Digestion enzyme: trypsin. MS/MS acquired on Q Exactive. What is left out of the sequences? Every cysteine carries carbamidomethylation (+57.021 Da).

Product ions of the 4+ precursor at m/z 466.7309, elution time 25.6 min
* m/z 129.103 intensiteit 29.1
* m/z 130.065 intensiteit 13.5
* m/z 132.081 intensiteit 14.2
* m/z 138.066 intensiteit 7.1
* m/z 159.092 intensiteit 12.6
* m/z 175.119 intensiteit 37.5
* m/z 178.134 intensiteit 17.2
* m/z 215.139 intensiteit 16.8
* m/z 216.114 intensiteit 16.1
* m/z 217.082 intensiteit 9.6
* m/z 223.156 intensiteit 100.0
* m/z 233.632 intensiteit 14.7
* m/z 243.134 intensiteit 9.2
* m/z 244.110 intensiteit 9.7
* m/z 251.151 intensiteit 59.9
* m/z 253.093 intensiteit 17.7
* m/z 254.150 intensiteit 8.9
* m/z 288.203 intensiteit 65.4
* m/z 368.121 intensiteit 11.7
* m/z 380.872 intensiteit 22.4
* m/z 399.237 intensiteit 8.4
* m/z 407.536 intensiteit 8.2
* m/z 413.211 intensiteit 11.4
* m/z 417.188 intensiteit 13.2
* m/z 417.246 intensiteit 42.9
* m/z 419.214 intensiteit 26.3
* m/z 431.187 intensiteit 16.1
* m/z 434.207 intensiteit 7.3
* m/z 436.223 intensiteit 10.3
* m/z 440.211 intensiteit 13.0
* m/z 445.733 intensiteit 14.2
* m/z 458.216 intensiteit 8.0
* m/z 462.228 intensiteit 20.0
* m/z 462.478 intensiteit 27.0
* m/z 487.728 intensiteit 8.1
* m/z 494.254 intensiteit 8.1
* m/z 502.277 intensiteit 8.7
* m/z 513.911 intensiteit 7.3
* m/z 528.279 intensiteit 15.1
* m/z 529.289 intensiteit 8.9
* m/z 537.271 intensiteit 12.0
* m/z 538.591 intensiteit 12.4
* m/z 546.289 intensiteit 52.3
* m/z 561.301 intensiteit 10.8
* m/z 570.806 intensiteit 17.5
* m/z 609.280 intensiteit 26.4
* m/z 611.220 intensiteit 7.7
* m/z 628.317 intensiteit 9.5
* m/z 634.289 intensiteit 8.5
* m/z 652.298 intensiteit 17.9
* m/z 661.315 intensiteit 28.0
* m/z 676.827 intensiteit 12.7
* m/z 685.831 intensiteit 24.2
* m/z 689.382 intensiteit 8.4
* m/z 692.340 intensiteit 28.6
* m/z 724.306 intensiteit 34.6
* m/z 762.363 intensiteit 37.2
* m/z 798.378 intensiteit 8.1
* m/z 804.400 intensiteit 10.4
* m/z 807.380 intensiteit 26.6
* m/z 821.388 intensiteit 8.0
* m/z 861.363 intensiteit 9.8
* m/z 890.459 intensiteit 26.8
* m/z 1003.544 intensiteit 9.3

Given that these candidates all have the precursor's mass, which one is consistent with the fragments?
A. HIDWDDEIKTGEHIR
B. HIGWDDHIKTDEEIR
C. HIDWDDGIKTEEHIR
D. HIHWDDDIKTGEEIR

Which one? B, HIGWDDHIKTDEEIR. b and y ions matched to peaks: 5 for A, 25 for B, 5 for C and 9 for D.

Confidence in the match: 99%
Assigned peaks: [(159.092, "imm(W)"), (175.119, "y_1"), (215.139, "EI-CO internal"), (216.114, "GW-CO internal"), (217.082, "TD internal"), (223.156, "a_2"), (243.134, "EI internal"), (244.110, "GW internal"), (251.151, "b_2"), (253.093, "DH internal"), (288.203, "y_2"), (368.121, "DDH internal"), (380.872, "y_9+++"), (399.237, "y_3-H2O"), (417.246, "y_3"), (419.214, "y_10+++"), (431.187, "b_7++"), (440.211, "b_11+++"), (445.733, "y_7++"), (462.228, "p-H2O++++"), (462.478, "p-NH3++++"), (487.728, "b_8++"), (494.254, "b_4"), (502.277, "y_8++"), (528.279, "y_4-H2O"), (529.289, "y_4-H2O isotope"), (538.591, "y_13+++"), (546.289, "y_4"), (570.806, "y_9++"), (609.280, "b_5"), (628.317, "y_10++"), (661.315, "y_5"), (676.827, "y_11-H2O++"), (685.831, "y_11++"), (724.306, "b_6"), (762.363, "y_6"), (798.378, "y_13-H2O++"), (807.380, "y_13++"), (861.363, "b_7"), (890.459, "y_7"), (1003.544, "y_8")]